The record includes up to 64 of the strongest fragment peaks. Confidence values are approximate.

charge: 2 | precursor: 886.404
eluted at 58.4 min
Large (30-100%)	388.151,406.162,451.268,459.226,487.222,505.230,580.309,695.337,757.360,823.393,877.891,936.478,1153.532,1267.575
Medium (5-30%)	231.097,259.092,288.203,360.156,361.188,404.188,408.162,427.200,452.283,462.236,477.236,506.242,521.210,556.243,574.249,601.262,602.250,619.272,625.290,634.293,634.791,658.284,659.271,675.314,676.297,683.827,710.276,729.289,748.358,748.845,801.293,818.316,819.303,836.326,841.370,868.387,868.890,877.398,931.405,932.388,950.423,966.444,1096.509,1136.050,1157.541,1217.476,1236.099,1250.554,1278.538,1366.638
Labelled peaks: no assignments
Suggested sequence: unassigned

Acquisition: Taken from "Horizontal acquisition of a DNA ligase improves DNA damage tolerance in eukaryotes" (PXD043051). The sample was prepared from Adineta vaga. The digestion used trypsin. What were the spectra measured on? timsTOF Pro.